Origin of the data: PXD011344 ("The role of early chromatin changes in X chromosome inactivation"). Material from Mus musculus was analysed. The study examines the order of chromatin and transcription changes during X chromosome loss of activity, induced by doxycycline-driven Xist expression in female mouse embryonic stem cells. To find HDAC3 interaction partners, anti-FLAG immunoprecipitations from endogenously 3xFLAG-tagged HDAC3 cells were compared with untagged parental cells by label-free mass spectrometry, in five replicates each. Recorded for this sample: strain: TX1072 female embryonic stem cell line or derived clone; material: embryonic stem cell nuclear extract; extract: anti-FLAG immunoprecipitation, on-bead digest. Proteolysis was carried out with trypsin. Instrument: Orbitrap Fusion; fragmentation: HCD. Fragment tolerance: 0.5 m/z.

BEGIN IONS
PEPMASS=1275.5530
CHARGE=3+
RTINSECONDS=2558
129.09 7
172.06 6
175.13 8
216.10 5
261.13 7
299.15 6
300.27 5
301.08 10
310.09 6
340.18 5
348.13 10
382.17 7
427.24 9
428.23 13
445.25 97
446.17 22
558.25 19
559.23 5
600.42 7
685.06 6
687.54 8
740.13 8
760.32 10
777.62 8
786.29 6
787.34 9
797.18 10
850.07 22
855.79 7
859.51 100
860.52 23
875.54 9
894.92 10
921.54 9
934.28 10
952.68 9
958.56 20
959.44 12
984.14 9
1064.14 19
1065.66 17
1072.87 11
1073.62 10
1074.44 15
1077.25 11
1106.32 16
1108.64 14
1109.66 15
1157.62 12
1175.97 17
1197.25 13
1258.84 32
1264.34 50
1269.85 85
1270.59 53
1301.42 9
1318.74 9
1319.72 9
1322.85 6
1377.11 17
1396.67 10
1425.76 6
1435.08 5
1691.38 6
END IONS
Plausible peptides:
1. NGENTANGEENGAHTIANNHTDMMEVDGDVEIPSNK (probable, 90%)
Calculated monoisotopic mass: 3823.6286 Da
Precursor mass error: +2.2 ppm
Bond coverage: 14 of 35
Protein: F-box-like/WD repeat-containing protein TBL1XR1 (Tbl1xr1, Q8BHJ5)
Position in protein: 126-161
Neutral mass: 3823.637 Da
Stretches of unproven order: N1-G2, N4-A13, H14-I16, N18-M23, E25-D27, G28-D29, N35-K36
Peak identities:
129.09  y(1)-H2O
172.06  b(2)
261.13  y(2)
301.08  b(3)
348.13  y(3)
427.24  y(4)-H2O
428.23  y(4)-NH3
445.25  y(4)
446.17  y(4) 13C
558.25  y(5)
559.23  y(5) 13C
687.54  y(6)
786.29  y(7)
859.51  a(9)
958.56  y(9)
959.44  y(9) 13C
1064.14  y(19)-H2O^2+
1072.87  y(19)^2+
1074.44  b(21)^2+ or y(30)-H2O^3+
1108.64  y(20)^2+
1175.97  y(33)^3+
1197.25  b(23)^2+
1258.84  b(13)
1269.85  p-H2O^3+
1301.42  y(12)